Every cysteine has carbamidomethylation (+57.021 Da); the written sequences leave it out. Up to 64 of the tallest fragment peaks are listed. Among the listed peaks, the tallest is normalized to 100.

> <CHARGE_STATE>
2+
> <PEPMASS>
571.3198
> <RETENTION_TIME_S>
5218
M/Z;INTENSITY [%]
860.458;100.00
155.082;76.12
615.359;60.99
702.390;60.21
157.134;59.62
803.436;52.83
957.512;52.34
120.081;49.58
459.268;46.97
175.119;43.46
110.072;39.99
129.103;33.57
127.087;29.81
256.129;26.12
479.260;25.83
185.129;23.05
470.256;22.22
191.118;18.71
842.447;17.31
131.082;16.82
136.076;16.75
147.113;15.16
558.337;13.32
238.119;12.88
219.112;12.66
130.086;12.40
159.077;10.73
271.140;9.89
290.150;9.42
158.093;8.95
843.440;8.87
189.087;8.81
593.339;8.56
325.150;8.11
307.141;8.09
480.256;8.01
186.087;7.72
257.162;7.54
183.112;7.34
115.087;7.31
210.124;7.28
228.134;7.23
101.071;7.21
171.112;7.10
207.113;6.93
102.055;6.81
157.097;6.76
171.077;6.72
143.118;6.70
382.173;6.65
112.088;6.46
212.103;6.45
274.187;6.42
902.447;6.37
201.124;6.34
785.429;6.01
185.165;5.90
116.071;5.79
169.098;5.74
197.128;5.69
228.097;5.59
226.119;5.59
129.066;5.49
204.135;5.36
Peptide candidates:
#1 ALPGTSGVGQVR (almost certain)
Elemental formula: C48H84N16O16
Explained intensity: 72%
Protein: Amidophosphoribosyltransferase (purF, A0ABR4RI67)
Position in protein: 62-73
Protein's organism: Bordetella bronchiseptica
Measured neutral mass: 1140.625 Da
Residues whose order the peaks leave open: A1-L2, G9-Q10
Assignments: Q immonium 101.071, R-NH3 immonium 112.088, int(PG-CO) 127.087, int(GV-CO) 129.103, int(GT-CO) 131.082, int(PG) 155.082, int(GV) 157.097, a2 157.134, y1-NH3 158.093, int(GT) 159.077, int(TS-H2O) 171.077, y1 175.119, b2 185.129, int(GQ) 186.087, int(TS) 189.087, int(QV) 228.134, int(PGT-H2O) 238.119, int(PGT) 256.129, y2-NH3 257.162, y2 274.187, y4 459.268, y10-H2O 2+ 470.256, y10 2+ 479.260, y5 558.337, y6 615.359, y7 702.390, y8-H2O 785.429, y8 803.436, y9-H2O 842.447, y9-NH3 843.440, y9 860.458, y10 957.512

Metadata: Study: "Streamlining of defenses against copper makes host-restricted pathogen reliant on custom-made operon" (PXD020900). The sample derives from Bordetella bronchiseptica. Conditions of this sample: material: cells; medium: Stainer-Scholte medium. Digestion: trypsin. Which instrument? Q Exactive.